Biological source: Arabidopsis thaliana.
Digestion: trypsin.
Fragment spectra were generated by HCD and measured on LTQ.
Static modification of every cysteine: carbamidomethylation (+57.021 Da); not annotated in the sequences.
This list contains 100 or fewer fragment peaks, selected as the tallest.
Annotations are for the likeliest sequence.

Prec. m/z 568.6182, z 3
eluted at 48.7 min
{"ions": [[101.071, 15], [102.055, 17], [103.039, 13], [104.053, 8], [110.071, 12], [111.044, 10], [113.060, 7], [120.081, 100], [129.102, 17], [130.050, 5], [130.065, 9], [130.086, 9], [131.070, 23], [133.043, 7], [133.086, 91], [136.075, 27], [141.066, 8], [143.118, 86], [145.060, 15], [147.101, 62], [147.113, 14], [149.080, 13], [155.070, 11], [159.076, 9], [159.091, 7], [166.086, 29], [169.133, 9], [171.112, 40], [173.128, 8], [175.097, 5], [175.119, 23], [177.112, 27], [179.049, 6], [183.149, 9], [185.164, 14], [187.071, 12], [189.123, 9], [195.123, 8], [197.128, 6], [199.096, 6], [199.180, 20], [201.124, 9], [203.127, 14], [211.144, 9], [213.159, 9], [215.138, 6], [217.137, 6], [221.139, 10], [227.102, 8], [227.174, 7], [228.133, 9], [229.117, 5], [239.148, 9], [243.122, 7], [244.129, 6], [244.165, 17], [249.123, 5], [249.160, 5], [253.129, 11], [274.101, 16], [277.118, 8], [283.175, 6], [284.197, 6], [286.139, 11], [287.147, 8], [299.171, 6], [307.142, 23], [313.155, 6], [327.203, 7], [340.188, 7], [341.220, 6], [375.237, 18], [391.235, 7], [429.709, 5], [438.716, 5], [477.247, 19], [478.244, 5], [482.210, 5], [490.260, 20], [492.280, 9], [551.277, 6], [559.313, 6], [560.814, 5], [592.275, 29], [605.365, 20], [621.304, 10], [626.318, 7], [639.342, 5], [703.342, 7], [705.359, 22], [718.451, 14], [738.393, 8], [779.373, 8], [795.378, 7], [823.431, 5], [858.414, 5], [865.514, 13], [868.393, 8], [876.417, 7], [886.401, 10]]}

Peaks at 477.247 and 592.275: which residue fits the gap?
The two peaks differ by 115.028; this matches aspartate (D), residue mass 115.027.

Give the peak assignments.
147.113 -> y1 +K; 307.142 -> y2 +C; 477.247 -> y4 +GL; 592.275 -> y5 +D; 705.359 -> y6 +I; 187.071 -> b2 +AD; 274.101 -> b3 +S; 886.401 -> b8; 779.373 -> b14++; 129.102 -> y1-H2O; 130.086 -> y1-NH3; 868.393 -> b8-H2O; 159.076 -> a2; 858.414 -> a8; 286.139 -> int. IDG; 110.071 -> immonium H; 120.081 -> immonium F; 133.043 -> immonium C(cam)

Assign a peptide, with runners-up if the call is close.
{"ADSIHFNTLIDGLCK": "99%"}